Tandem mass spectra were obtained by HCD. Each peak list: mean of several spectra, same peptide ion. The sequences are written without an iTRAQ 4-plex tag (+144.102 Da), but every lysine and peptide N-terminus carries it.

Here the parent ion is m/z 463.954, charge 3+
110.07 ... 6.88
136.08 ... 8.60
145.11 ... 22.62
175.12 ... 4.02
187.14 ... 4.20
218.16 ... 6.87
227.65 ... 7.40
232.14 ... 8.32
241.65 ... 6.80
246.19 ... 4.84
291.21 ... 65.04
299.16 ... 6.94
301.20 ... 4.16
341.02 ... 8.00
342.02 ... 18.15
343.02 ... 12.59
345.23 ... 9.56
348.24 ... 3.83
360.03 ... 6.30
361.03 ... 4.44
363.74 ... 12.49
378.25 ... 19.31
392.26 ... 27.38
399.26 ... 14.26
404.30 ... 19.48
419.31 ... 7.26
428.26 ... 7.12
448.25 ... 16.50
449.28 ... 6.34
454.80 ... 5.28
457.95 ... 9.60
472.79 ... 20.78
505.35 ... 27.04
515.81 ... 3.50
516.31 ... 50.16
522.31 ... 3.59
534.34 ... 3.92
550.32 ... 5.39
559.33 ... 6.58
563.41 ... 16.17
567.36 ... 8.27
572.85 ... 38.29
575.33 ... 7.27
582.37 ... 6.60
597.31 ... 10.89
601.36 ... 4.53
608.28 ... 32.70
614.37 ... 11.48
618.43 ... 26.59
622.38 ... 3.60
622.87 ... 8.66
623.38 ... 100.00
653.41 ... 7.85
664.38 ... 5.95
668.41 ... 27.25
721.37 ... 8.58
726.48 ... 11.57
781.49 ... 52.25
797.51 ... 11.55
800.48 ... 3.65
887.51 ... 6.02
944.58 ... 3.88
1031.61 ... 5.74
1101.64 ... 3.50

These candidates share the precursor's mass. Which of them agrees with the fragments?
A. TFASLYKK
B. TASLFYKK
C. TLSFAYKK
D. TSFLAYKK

Choice C (TLSFAYKK).

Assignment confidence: very high
Marked peaks:
291.21: y(1) +K
563.41: y(2) +K
726.48: y(3) +Y
363.74: y(3)++
797.51: y(4) +A
399.26: y(4)++
944.58: y(5) +F
472.79: y(5)++
1031.61: y(6) +S
516.31: y(6)++
572.85: y(7)++ +L
664.38: b(5)
550.32: b(7)++ +YK
428.26: b(3)-H2O
575.33: b(4)-H2O
218.16: a(1)
457.95: p-H2O+++
136.08: imm(Y)
145.11: intact tag